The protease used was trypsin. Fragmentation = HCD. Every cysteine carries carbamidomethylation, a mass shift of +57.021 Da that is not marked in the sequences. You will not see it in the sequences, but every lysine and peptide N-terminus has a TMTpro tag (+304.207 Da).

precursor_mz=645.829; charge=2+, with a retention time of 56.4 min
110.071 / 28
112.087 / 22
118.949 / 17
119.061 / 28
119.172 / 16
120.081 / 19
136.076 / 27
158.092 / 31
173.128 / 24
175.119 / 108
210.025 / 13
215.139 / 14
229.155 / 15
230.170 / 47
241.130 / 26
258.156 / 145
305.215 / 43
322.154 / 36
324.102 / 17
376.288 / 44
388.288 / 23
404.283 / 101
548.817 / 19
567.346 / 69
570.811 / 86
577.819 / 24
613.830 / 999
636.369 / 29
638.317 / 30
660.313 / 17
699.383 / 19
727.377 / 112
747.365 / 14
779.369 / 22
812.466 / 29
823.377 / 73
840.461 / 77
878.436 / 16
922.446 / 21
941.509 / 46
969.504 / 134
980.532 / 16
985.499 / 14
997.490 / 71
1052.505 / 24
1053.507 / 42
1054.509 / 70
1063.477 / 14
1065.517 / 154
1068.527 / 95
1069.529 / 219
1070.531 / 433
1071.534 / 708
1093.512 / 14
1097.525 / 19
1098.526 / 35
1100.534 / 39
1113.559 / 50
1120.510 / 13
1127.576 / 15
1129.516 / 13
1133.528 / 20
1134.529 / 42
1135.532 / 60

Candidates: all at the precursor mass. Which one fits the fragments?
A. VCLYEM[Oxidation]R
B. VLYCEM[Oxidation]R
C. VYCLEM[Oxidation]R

C, peptide VYCLEM[Oxidation]R. Matched b and y fragment ions: 5 for A, 5 for B and 7 for C.

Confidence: 99%
What each peak is: 175.12 y1 | 322.15 y2 | 404.28 b1 | 567.35 b2 | 727.38 b3 | 840.46 b4 | 969.50 b5 | 158.09 y1-NH3 | 258.16 y2-CH4SO | 660.31 y5-CH4SO | 823.38 y6-CH4SO | 1098.53 b6-H2O | 376.29 a1 | 699.38 a3 | 812.47 a4 | 941.51 a5 | 613.83 prec-CH4SO^2+ | 112.09 imm(R-NH3) | 136.08 imm(Y) | 305.22 tag ion